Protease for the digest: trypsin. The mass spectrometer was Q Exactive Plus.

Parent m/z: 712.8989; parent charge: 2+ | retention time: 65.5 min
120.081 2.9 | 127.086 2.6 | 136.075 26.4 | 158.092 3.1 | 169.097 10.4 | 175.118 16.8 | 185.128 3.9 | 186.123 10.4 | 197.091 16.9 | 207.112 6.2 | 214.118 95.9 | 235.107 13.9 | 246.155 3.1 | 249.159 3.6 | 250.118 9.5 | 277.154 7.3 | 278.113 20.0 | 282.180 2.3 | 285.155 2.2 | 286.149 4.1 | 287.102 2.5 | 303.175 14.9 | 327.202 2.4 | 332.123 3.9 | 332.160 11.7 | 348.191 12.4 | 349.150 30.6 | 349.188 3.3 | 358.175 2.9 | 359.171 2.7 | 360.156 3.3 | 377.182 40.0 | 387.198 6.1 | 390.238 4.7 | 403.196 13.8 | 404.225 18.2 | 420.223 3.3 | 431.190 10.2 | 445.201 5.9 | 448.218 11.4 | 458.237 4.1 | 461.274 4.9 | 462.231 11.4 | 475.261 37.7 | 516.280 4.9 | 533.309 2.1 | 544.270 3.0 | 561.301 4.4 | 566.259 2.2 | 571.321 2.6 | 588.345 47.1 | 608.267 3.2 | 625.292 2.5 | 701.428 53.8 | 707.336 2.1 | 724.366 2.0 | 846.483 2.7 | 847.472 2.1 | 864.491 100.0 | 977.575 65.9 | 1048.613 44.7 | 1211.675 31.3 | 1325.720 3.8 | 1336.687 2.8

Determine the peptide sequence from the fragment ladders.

A precursor at m/z 712.8989 with charge 2+ means a neutral mass of 1423.783 Da.

y-ion series, C-terminus onward, starting at 19.018 (water plus a proton):
y1 175.118: +156.100 = R
y2 246.155: +71.037 = A
y3 303.175: +57.020 = G
y4 404.225: +101.050 = T
y5 475.261: +71.036 = A
y6 588.345: +113.084 = L/I
y7 701.428: +113.083 = L/I
y8 864.491: +163.063 = Y
y9 977.575: +113.084 = L/I
y10 1048.613: +71.038 = A
y11 1211.675: +163.062 = Y
y12 1325.720: +114.045 = N
Spacing between the final y ion and MH+: 99.07 = V

The b series is read from the N-terminus and starts from a proton (1.007):
b2 214.118: +213.111 = maybe G + R, or N + V; order not shown
b3 377.182: +163.064 = Y
b4 448.218: +71.036 = A
b5 561.301: +113.083 = L/I
b6 724.366: +163.065 = Y

For the matched peptide, VNYALYLLATGAR, the calculated mass is 1423.782 Da. The mass differences alone cannot distinguish L from I.

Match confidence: 99%
Assigned peaks:
imm(Y) 136.075
y(1)-NH3 158.092
y(1) 175.118
int AL 185.128
a(2) 186.123
b(2)-NH3 197.091
int YA-CO 207.112
b(2) 214.118
int YA 235.107
y(2) 246.155
int LY-CO 249.159
int NY-CO 250.118
int LY 277.154
int NY 278.113
y(3)-NH3 286.149
y(3) 303.175
int YAL 348.191
int NYA 349.150
a(3) 349.188
b(3)-H2O 359.171
b(3)-NH3 360.156
b(3) 377.182
y(4)-NH3 387.198
int LYL 390.238
y(4) 404.225
a(4) 420.223
b(4)-NH3 431.190
b(4) 448.218
y(5)-NH3 458.237
int ALYL 461.274
int NYAL 462.231
y(5) 475.261
a(5) 533.309
b(5)-NH3 544.270
b(5) 561.301
y(6)-NH3 571.321
y(6) 588.345
y(7) 701.428
b(6)-NH3 707.336
b(6) 724.366
y(8)-H2O 846.483
y(8)-NH3 847.472
y(8) 864.491
y(9) 977.575
y(10) 1048.613
y(11) 1211.675
y(12) 1325.720